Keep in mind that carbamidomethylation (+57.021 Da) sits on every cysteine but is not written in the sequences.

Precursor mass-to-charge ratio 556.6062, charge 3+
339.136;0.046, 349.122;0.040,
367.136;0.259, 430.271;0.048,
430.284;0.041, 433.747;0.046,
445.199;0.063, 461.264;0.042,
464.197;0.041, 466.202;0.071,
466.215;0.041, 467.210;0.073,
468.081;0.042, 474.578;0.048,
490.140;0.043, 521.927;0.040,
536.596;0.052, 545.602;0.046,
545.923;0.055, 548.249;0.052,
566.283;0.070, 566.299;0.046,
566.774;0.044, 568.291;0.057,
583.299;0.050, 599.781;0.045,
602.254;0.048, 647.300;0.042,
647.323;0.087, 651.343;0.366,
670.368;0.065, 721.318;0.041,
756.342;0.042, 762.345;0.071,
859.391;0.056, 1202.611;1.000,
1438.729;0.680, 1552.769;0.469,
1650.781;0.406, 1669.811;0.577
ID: DNHVAACGGVGEAVRR (fairly confident, 90%)
Chemical formula: C66H110N26O23S
Calculated mass: 1666.7958 Da
Mass error: +0.6 ppm
Bond coverage: 6 of 15
Neutral mass: 1666.797 Da
Annotated peaks:
1202.611: y12+
1438.729: y14+
1552.769: y15+
651.343: y13++
367.136: b3+
466.202: b4+
566.283: y11++
670.368: y6-NH3+
339.136: a3+
430.284: y3+
349.122: b3-H2O+

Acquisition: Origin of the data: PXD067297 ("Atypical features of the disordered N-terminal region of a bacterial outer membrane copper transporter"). The sample analysed here came from Caulobacter vibrioides NA1000. Conditions of this sample: strain: NA1000; medium: PYE. Protein digestion was performed with trypsin. Note that the instrument was timsTOF Pro.